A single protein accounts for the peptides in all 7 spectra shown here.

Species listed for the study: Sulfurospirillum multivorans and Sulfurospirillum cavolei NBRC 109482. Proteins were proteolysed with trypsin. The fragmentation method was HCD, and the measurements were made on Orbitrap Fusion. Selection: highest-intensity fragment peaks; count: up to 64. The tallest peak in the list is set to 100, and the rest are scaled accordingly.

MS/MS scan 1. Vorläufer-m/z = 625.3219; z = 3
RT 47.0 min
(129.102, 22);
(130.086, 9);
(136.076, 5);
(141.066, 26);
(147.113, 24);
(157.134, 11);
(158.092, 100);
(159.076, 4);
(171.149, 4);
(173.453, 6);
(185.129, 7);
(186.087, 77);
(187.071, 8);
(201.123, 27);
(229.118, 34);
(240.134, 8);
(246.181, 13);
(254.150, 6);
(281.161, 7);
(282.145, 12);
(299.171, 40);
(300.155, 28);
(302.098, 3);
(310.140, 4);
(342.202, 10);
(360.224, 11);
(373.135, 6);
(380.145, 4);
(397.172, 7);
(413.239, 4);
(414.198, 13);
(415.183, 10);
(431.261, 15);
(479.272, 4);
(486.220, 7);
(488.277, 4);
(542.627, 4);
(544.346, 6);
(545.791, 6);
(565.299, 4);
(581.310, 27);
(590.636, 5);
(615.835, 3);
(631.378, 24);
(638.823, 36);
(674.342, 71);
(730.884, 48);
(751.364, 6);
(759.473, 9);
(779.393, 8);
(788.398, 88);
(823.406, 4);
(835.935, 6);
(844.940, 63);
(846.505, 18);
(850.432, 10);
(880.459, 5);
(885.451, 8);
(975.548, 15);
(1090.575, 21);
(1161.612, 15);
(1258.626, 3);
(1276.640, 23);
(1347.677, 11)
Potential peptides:
- NALDLADADESKSLANVK 0.99
Annotated peaks:
(129.102, 22) (y1-H2O);
(130.086, 9) (y1-NH3);
(136.076, 5) (?);
(141.066, 26) (?);
(147.113, 24) (y1);
(157.134, 11) (internal AL-CO);
(158.092, 100) (a2);
(159.076, 4) (internal AD-CO);
(171.149, 4) (?);
(173.453, 6) (?);
(185.129, 7) (internal AL);
(186.087, 77) (b2);
(187.071, 8) (internal AD);
(201.123, 27) (internal SL);
(229.118, 34) (internal LD);
(240.134, 8) (?);
(246.181, 13) (y2);
(254.150, 6) (?);
(281.161, 7) (b3-H2O);
(282.145, 12) (b3-NH3);
(299.171, 40) (b3);
(300.155, 28) (internal ALD);
(302.098, 3) (internal DAD);
(310.140, 4) (?);
(342.202, 10) (internal LDL);
(360.224, 11) (y3);
(373.135, 6) (internal ADAD);
(380.145, 4) (?);
(397.172, 7) (b4-NH3);
(413.239, 4) (internal ALDL);
(414.198, 13) (b4);
(415.183, 10) (internal DLAD);
(431.261, 15) (y4);
(479.272, 4) (y9-H2O++);
(486.220, 7) (?);
(488.277, 4) (y9++);
(542.627, 4) (?);
(544.346, 6) (y5);
(545.791, 6) (y10++);
(565.299, 4) (?);
(581.310, 27) (y11++);
(590.636, 5) (?);
(615.835, 3) (?);
(631.378, 24) (y6);
(638.823, 36) (y12++);
(674.342, 71) (y13++);
(730.884, 48) (y14++);
(751.364, 6) (?);
(759.473, 9) (y7);
(779.393, 8) (y15-H2O++);
(788.398, 88) (y15++);
(823.406, 4) (?);
(835.935, 6) (y16-H2O++);
(844.940, 63) (y16++);
(846.505, 18) (y8);
(850.432, 10) (?);
(880.459, 5) (y17++);
(885.451, 8) (?);
(975.548, 15) (y9);
(1090.575, 21) (y10);
(1161.612, 15) (y11);
(1258.626, 3) (y12-H2O);
(1276.640, 23) (y12);
(1347.677, 11) (y13)

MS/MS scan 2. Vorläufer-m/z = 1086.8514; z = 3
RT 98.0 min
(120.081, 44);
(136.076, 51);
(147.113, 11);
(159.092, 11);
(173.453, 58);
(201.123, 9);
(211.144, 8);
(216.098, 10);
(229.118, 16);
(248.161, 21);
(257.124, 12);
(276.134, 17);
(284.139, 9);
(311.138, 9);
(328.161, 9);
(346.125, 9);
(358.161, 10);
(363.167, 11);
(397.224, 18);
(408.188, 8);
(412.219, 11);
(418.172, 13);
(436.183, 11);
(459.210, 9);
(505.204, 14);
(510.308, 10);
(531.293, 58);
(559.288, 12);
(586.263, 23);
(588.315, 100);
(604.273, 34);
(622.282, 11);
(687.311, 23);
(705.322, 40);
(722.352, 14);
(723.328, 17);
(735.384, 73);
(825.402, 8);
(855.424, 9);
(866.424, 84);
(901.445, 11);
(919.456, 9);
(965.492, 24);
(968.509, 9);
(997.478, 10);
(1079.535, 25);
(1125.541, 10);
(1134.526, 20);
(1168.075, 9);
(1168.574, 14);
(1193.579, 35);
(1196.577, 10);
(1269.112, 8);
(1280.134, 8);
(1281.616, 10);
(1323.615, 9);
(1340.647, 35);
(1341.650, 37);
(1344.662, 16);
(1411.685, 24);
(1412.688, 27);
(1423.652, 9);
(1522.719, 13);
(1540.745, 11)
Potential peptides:
- GGYGTSVTPVSQFYFQQAFNNVMFGPWTK 0.99
Annotated peaks:
(120.081, 44) (Imm-F);
(136.076, 51) (Imm-Y);
(147.113, 11) (y1);
(159.092, 11) (Imm-W);
(173.453, 58) (?);
(201.123, 9) (internal VT);
(211.144, 8) (?);
(216.098, 10) (internal SQ);
(229.118, 16) (?);
(248.161, 21) (y2);
(257.124, 12) (internal QQ);
(276.134, 17) (internal QF);
(284.139, 9) (internal PW);
(311.138, 9) (internal FY);
(328.161, 9) (internal QQA);
(346.125, 9) (?);
(358.161, 10) (?);
(363.167, 11) (internal SQF);
(397.224, 18) (?);
(408.188, 8) (a5);
(412.219, 11) (internal PVSQ);
(418.172, 13) (b5-H2O);
(436.183, 11) (b5);
(459.210, 9) (?);
(505.204, 14) (b6-H2O);
(510.308, 10) (?);
(531.293, 58) (y4);
(559.288, 12) (internal PVSQF);
(586.263, 23) (internal QFYF);
(588.315, 100) (y5);
(604.273, 34) (b7-H2O);
(622.282, 11) (b7);
(687.311, 23) (?);
(705.322, 40) (b8-H2O);
(722.352, 14) (internal PVSQFY);
(723.328, 17) (b8);
(735.384, 73) (y6);
(825.402, 8) (y14-H2O++);
(855.424, 9) (?);
(866.424, 84) (y7);
(901.445, 11) (b10-H2O);
(919.456, 9) (b10);
(965.492, 24) (y8);
(968.509, 9) (?);
(997.478, 10) (?);
(1079.535, 25) (y9);
(1125.541, 10) (?);
(1134.526, 20) (?);
(1168.075, 9) (?);
(1168.574, 14) (?);
(1193.579, 35) (y10);
(1196.577, 10) (?);
(1269.112, 8) (?);
(1280.134, 8) (?);
(1281.616, 10) (b13);
(1323.615, 9) (y11-NH3);
(1340.647, 35) (y11);
(1341.650, 37) (y11 isotope);
(1344.662, 16) (?);
(1411.685, 24) (y12);
(1412.688, 27) (y12 isotope);
(1423.652, 9) (?);
(1522.719, 13) (y13-NH3);
(1540.745, 11) (?)

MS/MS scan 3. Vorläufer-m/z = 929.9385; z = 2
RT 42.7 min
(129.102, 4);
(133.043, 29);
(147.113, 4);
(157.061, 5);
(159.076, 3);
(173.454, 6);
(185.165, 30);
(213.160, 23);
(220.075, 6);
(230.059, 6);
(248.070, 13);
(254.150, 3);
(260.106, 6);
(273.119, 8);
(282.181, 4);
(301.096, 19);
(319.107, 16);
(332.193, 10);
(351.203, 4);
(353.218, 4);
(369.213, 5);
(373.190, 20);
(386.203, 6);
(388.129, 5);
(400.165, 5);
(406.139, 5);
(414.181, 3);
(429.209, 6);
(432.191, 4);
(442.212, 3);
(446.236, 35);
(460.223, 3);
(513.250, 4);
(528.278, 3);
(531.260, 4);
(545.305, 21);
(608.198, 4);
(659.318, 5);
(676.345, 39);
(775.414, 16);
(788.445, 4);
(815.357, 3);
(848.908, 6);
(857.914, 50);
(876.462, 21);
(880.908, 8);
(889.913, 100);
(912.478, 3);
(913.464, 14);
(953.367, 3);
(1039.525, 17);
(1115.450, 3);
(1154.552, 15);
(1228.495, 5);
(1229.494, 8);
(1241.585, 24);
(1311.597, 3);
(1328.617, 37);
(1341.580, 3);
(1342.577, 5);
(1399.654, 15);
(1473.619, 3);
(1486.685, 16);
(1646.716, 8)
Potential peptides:
- IVC(cam)SASSDYTVMVNGQK 0.99
Annotated peaks:
(129.102, 4) (y1-H2O);
(133.043, 29) (Imm-C(cam));
(147.113, 4) (y1);
(157.061, 5) (?);
(159.076, 3) (internal SA);
(173.454, 6) (?);
(185.165, 30) (a2);
(213.160, 23) (b2);
(220.075, 6) (internal C(cam)S-CO);
(230.059, 6) (internal C(cam)S-H2O);
(248.070, 13) (internal C(cam)S);
(254.150, 3) (?);
(260.106, 6) (internal VC(cam));
(273.119, 8) (?);
(282.181, 4) (?);
(301.096, 19) (internal C(cam)SA-H2O);
(319.107, 16) (internal C(cam)SA);
(332.193, 10) (y3);
(351.203, 4) (?);
(353.218, 4) (?);
(369.213, 5) (?);
(373.190, 20) (b3);
(386.203, 6) (?);
(388.129, 5) (?);
(400.165, 5) (?);
(406.139, 5) (internal C(cam)SAS);
(414.181, 3) (?);
(429.209, 6) (y4-NH3);
(432.191, 4) (?);
(442.212, 3) (b4-H2O);
(446.236, 35) (y4);
(460.223, 3) (b4);
(513.250, 4) (b5-H2O);
(528.278, 3) (y5-NH3);
(531.260, 4) (b5);
(545.305, 21) (y5);
(608.198, 4) (?);
(659.318, 5) (y6-NH3);
(676.345, 39) (y6);
(775.414, 16) (y7);
(788.445, 4) (?);
(815.357, 3) (?);
(848.908, 6) (?);
(857.914, 50) (?);
(876.462, 21) (y8);
(880.908, 8) (?);
(889.913, 100) (?);
(912.478, 3) (?);
(913.464, 14) (?);
(953.367, 3) (?);
(1039.525, 17) (y9);
(1115.450, 3) (?);
(1154.552, 15) (y10);
(1228.495, 5) (?);
(1229.494, 8) (?);
(1241.585, 24) (y11);
(1311.597, 3) (y12-NH3);
(1328.617, 37) (y12);
(1341.580, 3) (?);
(1342.577, 5) (?);
(1399.654, 15) (y13);
(1473.619, 3) (?);
(1486.685, 16) (y14);
(1646.716, 8) (y15)

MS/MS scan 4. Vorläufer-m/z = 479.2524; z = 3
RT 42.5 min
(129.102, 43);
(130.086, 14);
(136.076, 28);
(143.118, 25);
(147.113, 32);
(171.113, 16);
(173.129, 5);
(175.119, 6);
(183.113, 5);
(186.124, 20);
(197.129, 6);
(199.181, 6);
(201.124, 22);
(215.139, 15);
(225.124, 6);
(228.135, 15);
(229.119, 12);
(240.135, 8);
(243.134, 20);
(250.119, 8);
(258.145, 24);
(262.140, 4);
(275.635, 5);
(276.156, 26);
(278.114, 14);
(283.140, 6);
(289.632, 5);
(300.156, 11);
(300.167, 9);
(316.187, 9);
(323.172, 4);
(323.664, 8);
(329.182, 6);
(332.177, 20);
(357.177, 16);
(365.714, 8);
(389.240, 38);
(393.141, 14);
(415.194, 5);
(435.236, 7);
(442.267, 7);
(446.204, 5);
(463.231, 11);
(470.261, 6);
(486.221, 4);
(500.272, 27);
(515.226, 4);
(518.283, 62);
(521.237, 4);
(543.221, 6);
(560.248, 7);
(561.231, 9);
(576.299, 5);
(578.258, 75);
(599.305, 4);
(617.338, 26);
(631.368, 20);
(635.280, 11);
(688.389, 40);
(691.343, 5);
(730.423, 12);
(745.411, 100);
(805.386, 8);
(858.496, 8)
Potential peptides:
- GKNYDLGGLELEK 0.99
Annotated peaks:
(129.102, 43) (y1-H2O);
(130.086, 14) (y1-NH3);
(136.076, 28) (Imm-Y);
(143.118, 25) (internal LG-CO);
(147.113, 32) (y1);
(171.113, 16) (internal LG);
(173.129, 5) (?);
(175.119, 6) (?);
(183.113, 5) (?);
(186.124, 20) (b2);
(197.129, 6) (?);
(199.181, 6) (?);
(201.124, 22) (internal DL-CO);
(215.139, 15) (internal LE-CO);
(225.124, 6) (internal LE-H2O);
(228.135, 15) (internal LGG);
(229.119, 12) (internal DL);
(240.135, 8) (?);
(243.134, 20) (internal LE);
(250.119, 8) (internal NY-CO);
(258.145, 24) (y2-H2O);
(262.140, 4) (?);
(275.635, 5) (?);
(276.156, 26) (y2);
(278.114, 14) (internal NY);
(283.140, 6) (b3-NH3);
(289.632, 5) (b5++);
(300.156, 11) (internal GLE);
(300.167, 9) (b3);
(316.187, 9) (y5++);
(323.172, 4) (?);
(323.664, 8) (?);
(329.182, 6) (?);
(332.177, 20) (?);
(357.177, 16) (internal GGLE);
(365.714, 8) (?);
(389.240, 38) (y3);
(393.141, 14) (internal NYD);
(415.194, 5) (?);
(435.236, 7) (a4);
(442.267, 7) (?);
(446.204, 5) (b4-NH3);
(463.231, 11) (b4);
(470.261, 6) (?);
(486.221, 4) (?);
(500.272, 27) (y4-H2O);
(515.226, 4) (?);
(518.283, 62) (y4);
(521.237, 4) (internal KNYD);
(543.221, 6) (?);
(560.248, 7) (b5-H2O);
(561.231, 9) (b5-NH3);
(576.299, 5) (?);
(578.258, 75) (b5);
(599.305, 4) (?);
(617.338, 26) (?);
(631.368, 20) (y5);
(635.280, 11) (?);
(688.389, 40) (y6);
(691.343, 5) (b6);
(730.423, 12) (?);
(745.411, 100) (y7);
(805.386, 8) (b8);
(858.496, 8) (y8)

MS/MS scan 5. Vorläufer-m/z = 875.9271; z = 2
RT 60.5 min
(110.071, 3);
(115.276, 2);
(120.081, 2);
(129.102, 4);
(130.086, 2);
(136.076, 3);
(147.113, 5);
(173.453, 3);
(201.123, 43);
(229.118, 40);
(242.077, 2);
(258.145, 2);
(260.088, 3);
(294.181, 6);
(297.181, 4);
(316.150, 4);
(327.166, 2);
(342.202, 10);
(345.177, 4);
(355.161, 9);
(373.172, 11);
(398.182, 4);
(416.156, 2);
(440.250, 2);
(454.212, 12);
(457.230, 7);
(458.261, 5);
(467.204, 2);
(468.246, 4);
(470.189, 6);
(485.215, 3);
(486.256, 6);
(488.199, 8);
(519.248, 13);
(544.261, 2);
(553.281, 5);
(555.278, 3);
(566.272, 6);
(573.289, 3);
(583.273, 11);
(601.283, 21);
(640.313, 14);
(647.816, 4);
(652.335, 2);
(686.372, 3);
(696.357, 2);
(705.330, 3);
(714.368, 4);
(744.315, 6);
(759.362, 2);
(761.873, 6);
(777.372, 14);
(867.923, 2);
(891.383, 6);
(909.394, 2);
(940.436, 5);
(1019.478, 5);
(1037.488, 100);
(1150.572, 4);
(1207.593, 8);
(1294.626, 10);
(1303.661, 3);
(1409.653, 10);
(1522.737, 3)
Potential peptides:
- DILDSGIPYHSVC(cam)FK 0.99
Annotated peaks:
(110.071, 3) (Imm-H);
(115.276, 2) (?);
(120.081, 2) (Imm-F);
(129.102, 4) (y1-H2O);
(130.086, 2) (y1-NH3);
(136.076, 3) (Imm-Y);
(147.113, 5) (y1);
(173.453, 3) (?);
(201.123, 43) (a2);
(229.118, 40) (b2);
(242.077, 2) (internal DSG-H2O);
(258.145, 2) (internal SGI);
(260.088, 3) (internal DSG);
(294.181, 6) (y2);
(297.181, 4) (?);
(316.150, 4) (internal LDS);
(327.166, 2) (?);
(342.202, 10) (b3);
(345.177, 4) (?);
(355.161, 9) (?);
(373.172, 11) (internal LDSG);
(398.182, 4) (internal PYH);
(416.156, 2) (?);
(440.250, 2) (?);
(454.212, 12) (y3);
(457.230, 7) (b4);
(458.261, 5) (?);
(467.204, 2) (?);
(468.246, 4) (?);
(470.189, 6) (?);
(485.215, 3) (internal PYHS);
(486.256, 6) (?);
(488.199, 8) (?);
(519.248, 13) (y8++);
(544.261, 2) (b5);
(553.281, 5) (y4);
(555.278, 3) (?);
(566.272, 6) (?);
(573.289, 3) (a6);
(583.273, 11) (b6-H2O);
(601.283, 21) (b6);
(640.313, 14) (y5);
(647.816, 4) (y11++);
(652.335, 2) (?);
(686.372, 3) (a7);
(696.357, 2) (b7-H2O);
(705.330, 3) (y12++);
(714.368, 4) (b7);
(744.315, 6) (internal PYHSVC(cam));
(759.362, 2) (y6-H2O);
(761.873, 6) (y13++);
(777.372, 14) (y6);
(867.923, 2) (?);
(891.383, 6) (?);
(909.394, 2) (?);
(940.436, 5) (y7);
(1019.478, 5) (y8-H2O);
(1037.488, 100) (y8);
(1150.572, 4) (y9);
(1207.593, 8) (y10);
(1294.626, 10) (y11);
(1303.661, 3) (?);
(1409.653, 10) (y12);
(1522.737, 3) (y13)

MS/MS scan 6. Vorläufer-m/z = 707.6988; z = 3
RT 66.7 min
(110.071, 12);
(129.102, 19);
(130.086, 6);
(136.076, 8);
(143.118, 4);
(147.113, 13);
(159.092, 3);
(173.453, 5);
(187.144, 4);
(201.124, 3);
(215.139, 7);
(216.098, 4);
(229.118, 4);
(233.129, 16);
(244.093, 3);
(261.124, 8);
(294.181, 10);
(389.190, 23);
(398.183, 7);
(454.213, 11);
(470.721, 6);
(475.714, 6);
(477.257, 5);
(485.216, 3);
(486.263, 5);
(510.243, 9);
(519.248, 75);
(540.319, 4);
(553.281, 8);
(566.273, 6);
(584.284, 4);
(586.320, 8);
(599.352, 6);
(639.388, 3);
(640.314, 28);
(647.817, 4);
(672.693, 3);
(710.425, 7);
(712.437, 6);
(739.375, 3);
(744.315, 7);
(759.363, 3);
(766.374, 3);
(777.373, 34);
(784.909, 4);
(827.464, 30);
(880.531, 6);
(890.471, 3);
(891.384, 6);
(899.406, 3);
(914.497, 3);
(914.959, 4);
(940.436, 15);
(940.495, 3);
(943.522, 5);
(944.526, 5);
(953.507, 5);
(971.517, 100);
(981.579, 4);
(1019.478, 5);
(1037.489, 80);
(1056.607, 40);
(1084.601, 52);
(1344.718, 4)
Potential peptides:
- TLRDILDSGIPYHSVC(cam)FK 0.99
Annotated peaks:
(110.071, 12) (Imm-H);
(129.102, 19) (y1-H2O);
(130.086, 6) (y1-NH3);
(136.076, 8) (Imm-Y);
(143.118, 4) (?);
(147.113, 13) (y1);
(159.092, 3) (?);
(173.453, 5) (?);
(187.144, 4) (a2);
(201.124, 3) (internal DI-CO);
(215.139, 7) (b2);
(216.098, 4) (?);
(229.118, 4) (internal DI);
(233.129, 16) (internal PY-CO);
(244.093, 3) (?);
(261.124, 8) (internal PY);
(294.181, 10) (y2);
(389.190, 23) (y6++);
(398.183, 7) (internal PYH);
(454.213, 11) (y3);
(470.721, 6) (y7++);
(475.714, 6) (?);
(477.257, 5) (b9-H2O++);
(485.216, 3) (internal PYHS);
(486.263, 5) (b4);
(510.243, 9) (y8-H2O++);
(519.248, 75) (y8++);
(540.319, 4) (?);
(553.281, 8) (y4);
(566.273, 6) (?);
(584.284, 4) (y15+++);
(586.320, 8) (?);
(599.352, 6) (b5);
(639.388, 3) (?);
(640.314, 28) (y5);
(647.817, 4) (y11++);
(672.693, 3) (?);
(710.425, 7) (?);
(712.437, 6) (b6);
(739.375, 3) (?);
(744.315, 7) (internal PYHSVC(cam));
(759.363, 3) (y6-H2O);
(766.374, 3) (?);
(777.373, 34) (y6);
(784.909, 4) (b14++);
(827.464, 30) (b7);
(880.531, 6) (?);
(890.471, 3) (?);
(891.384, 6) (?);
(899.406, 3) (?);
(914.497, 3) (b8);
(914.959, 4) (?);
(940.436, 15) (y7);
(940.495, 3) (?);
(943.522, 5) (a9);
(944.526, 5) (a9 isotope);
(953.507, 5) (b9-H2O);
(971.517, 100) (b9);
(981.579, 4) (?);
(1019.478, 5) (y8-H2O);
(1037.489, 80) (y8);
(1056.607, 40) (a10);
(1084.601, 52) (b10);
(1344.718, 4) (b12)

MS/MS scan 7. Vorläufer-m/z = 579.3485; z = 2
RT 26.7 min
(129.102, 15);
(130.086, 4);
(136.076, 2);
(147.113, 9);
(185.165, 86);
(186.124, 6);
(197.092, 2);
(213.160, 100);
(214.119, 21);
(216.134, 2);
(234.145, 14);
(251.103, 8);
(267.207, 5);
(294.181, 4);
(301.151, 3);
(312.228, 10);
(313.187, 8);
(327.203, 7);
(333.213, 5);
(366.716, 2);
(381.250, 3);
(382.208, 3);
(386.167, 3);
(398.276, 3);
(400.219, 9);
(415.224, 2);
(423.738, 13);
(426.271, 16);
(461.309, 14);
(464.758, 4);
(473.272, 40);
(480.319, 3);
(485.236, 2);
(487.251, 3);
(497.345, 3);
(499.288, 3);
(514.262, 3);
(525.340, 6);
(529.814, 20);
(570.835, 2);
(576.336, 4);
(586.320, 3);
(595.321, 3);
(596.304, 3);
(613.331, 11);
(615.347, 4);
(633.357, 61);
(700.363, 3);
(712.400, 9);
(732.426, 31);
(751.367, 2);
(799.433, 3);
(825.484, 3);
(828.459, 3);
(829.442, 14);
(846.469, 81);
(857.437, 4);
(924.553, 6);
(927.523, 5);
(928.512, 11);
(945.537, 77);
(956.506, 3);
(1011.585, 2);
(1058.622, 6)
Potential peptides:
- VLVNVGDKVSK 0.99
Annotated peaks:
(129.102, 15) (y1-H2O);
(130.086, 4) (y1-NH3);
(136.076, 2) (?);
(147.113, 9) (y1);
(185.165, 86) (a2);
(186.124, 6) (internal VN-CO);
(197.092, 2) (?);
(213.160, 100) (b2);
(214.119, 21) (internal VN);
(216.134, 2) (y2-H2O);
(234.145, 14) (y2);
(251.103, 8) (?);
(267.207, 5) (?);
(294.181, 4) (?);
(301.151, 3) (internal GDK);
(312.228, 10) (b3);
(313.187, 8) (internal VNV);
(327.203, 7) (internal LVN);
(333.213, 5) (y3);
(366.716, 2) (y7++);
(381.250, 3) (?);
(382.208, 3) (?);
(386.167, 3) (internal NVGD);
(398.276, 3) (a4);
(400.219, 9) (internal VGDK);
(415.224, 2) (y8-NH3++);
(423.738, 13) (y8++);
(426.271, 16) (b4);
(461.309, 14) (y4);
(464.758, 4) (y9-NH3++);
(473.272, 40) (y9++);
(480.319, 3) (?);
(485.236, 2) (?);
(487.251, 3) (?);
(497.345, 3) (a5);
(499.288, 3) (?);
(514.262, 3) (?);
(525.340, 6) (b5);
(529.814, 20) (y10++);
(570.835, 2) (precursor-NH3++);
(576.336, 4) (y5);
(586.320, 3) (?);
(595.321, 3) (?);
(596.304, 3) (?);
(613.331, 11) (?);
(615.347, 4) (y6-H2O);
(633.357, 61) (y6);
(700.363, 3) (?);
(712.400, 9) (?);
(732.426, 31) (y7);
(751.367, 2) (?);
(799.433, 3) (?);
(825.484, 3) (b8);
(828.459, 3) (y8-H2O);
(829.442, 14) (y8-NH3);
(846.469, 81) (y8);
(857.437, 4) (?);
(924.553, 6) (b9);
(927.523, 5) (y9-H2O);
(928.512, 11) (y9-NH3);
(945.537, 77) (y9);
(956.506, 3) (?);
(1011.585, 2) (b10);
(1058.622, 6) (y10)

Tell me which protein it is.
Oxaloacetate decarboxylase alpha chain (SMUL_0789, A0AA86E1R8, Sulfurospirillum multivorans).

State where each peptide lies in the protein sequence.
TLRDILDSGIPYHSVCFK (167-184), DILDSGIPYHSVCFK (170-184), GKNYDLGGLELEK (263-275), GGYGTSVTPVSQFYFQQAFNNVMFGPWTK (343-371), NALDLADADESKSLANVK (411-428), IVCSASSDYTVMVNGQK (476-492), VLVNVGDKVSK (550-560).

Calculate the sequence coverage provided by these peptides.
Coverage 18% (106/604 residues).